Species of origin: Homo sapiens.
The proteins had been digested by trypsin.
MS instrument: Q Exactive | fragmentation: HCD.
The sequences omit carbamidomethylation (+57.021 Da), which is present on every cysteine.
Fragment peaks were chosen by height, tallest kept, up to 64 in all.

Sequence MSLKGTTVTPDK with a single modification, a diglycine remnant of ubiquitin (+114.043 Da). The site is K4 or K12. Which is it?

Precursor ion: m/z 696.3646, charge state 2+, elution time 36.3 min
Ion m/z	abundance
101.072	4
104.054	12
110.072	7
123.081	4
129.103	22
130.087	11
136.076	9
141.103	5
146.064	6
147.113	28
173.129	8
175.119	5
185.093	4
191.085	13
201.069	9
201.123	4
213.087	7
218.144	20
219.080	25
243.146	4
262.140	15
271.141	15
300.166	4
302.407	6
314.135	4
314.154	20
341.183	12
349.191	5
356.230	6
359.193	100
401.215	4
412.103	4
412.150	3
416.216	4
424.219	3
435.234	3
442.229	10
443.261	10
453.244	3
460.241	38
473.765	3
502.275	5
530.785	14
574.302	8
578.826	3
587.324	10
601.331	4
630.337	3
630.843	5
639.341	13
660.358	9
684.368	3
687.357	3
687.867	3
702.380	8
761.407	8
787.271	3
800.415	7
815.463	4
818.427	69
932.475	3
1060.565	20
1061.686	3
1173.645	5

MSLK(+114.04)GTTVTPDK, modified at K4. The evidence from y1 at 147.113, y3 at 359.193 and y8 at 818.427 fits K4 and not K12.

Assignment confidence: 0.99
Annotated peaks:
m/z 104.054: immonium M
m/z 129.103: y1-H2O
m/z 130.087: y1-NH3
m/z 147.113: y1
m/z 173.129: int(SL-CO)
m/z 185.093: int(PD-CO)
m/z 191.085: a2
m/z 201.069: b2-H2O
m/z 201.123: int(SL)
m/z 213.087: int(PD)
m/z 219.080: b2
m/z 262.140: y2
m/z 300.166: int(K(+114.04)G)
m/z 314.135: int(TPD)
m/z 314.154: b3-H2O
m/z 341.183: y3-H2O
m/z 356.230: int(LK(+114.04))
m/z 359.193: y3
m/z 401.215: int(K(+114.04)GT)
m/z 442.229: y4-H2O
m/z 443.261: int(SLK(+114.04))
m/z 460.241: y4
m/z 530.785: y9++
m/z 574.302: b4
m/z 587.324: y10++
m/z 630.843: y11++
m/z 660.358: y6
m/z 687.357: p-H2O++
m/z 761.407: y7
m/z 800.415: y8-H2O
m/z 818.427: y8
m/z 1060.565: y9
m/z 1173.645: y10